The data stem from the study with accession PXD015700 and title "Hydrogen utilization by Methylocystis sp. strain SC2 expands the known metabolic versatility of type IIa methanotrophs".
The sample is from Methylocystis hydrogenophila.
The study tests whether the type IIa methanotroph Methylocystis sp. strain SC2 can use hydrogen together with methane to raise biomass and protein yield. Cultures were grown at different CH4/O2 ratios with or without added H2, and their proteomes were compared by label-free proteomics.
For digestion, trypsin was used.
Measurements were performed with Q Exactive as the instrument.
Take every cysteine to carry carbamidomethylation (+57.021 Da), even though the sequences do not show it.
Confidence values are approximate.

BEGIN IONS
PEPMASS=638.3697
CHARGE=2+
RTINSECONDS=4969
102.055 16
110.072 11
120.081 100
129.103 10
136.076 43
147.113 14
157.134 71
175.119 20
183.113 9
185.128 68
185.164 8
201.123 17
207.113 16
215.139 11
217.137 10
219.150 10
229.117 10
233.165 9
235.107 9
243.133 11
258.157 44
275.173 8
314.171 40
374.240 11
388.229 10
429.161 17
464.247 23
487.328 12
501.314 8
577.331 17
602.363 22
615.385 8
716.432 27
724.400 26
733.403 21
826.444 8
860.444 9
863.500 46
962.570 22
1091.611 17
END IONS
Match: ALEVFTQLVQK
Confidence in the match: 99%
Other possibilities: nothing close
PTMs: none | Theoretical neutral mass: 1274.7234 Da | Mass error: +1.1 ppm | Explained intensity: 60% | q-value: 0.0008 | Observed mass: 1274.725 Da | Residues the ladder does not order: A1-L2
Peak assignments:
- Imm-F, 120.081
- a2+, 157.134
- b2+, 185.128
- y7+, 863.500
- b3+, 314.171
- y6+, 716.432
- y8+, 962.570
- y9+, 1091.611
- int(EV-CO), 201.123
- Imm-E, 102.055
- y1+, 147.113
- y4+, 487.328
- int(LE-CO), 215.139
- y3+, 374.240
- int(LE), 243.133
- y1-H2O+, 129.103
- int(EV), 229.117
- y5+, 615.385
- y2+, 275.173